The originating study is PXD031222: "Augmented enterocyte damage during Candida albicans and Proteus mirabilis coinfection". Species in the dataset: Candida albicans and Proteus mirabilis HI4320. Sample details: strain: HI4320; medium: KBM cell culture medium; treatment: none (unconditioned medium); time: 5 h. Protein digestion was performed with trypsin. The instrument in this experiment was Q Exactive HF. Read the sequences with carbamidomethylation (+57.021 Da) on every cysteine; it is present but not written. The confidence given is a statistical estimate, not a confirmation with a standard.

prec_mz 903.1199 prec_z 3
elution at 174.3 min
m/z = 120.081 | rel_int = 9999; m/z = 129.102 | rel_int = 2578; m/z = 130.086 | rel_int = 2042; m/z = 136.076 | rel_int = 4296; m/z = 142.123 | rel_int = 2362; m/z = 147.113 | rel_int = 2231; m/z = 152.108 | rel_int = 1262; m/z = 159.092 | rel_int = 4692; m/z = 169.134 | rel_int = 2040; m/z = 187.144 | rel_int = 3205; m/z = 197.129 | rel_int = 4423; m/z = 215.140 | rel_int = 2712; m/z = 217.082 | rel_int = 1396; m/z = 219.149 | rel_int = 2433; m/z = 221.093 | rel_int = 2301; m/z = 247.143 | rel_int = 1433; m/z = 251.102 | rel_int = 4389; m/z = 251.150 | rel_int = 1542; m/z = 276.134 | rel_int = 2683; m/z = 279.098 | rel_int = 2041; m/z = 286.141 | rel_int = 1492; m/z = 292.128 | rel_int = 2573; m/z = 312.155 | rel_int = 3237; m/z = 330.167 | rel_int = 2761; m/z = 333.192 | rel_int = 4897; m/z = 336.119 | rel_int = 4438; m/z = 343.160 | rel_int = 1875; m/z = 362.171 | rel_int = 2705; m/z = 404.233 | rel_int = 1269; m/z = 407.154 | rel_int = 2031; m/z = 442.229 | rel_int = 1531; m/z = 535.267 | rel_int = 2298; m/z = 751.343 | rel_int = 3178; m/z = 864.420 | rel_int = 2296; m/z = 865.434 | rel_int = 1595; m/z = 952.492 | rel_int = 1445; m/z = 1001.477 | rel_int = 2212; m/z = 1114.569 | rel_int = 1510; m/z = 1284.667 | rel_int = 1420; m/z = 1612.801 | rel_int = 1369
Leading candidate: LTDYGAFVDLGGVDGLLHITDMAWK (secure, 99%)
Mods: none
Theoretical neutral mass: 2706.3363 Da
Precursor error: +0.6 ppm
Matched intensity: 90%
Bonds covered: 12 of 24
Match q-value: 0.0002
Protein match: 30S ribosomal protein S1 (rpsA, B4ET27)
Position in protein: 202-226
Protein's organism: Proteus mirabilis
Termini: one end was not made by the enzyme
Order not fixed by the main ion series: L1-T2, Y4-L10, G11-D14, G15-L16, T20-D21
Matched peaks: 120.081 [imm(F)], 129.102 [y1-H2O], 130.086 [y1-NH3], 136.076 [imm(Y)], 147.113 [y1], 159.092 [imm(W)], 187.144 [a2], 197.129 [b2-H2O], 215.140 [b2], 217.082 [int TD], 219.149 [int FV-CO], 221.093 [int YG], 247.143 [int FV], 251.102 [int DY-CO], 251.150 [int LH], 276.134 [int GAF], 279.098 [int DY], 286.141 [int DLG], 292.128 [int YGA], 312.155 [b3-H2O], 330.167 [b3], 333.192 [y2], 336.119 [int DYG], 343.160 [int DLGG], 362.171 [int FVD], 404.233 [y3], 407.154 [int DYGA], 535.267 [y4], 751.343 [y6], 864.420 [y7], 1001.477 [y8], 1114.569 [y9], 1284.667 [y11], 1612.801 [y15]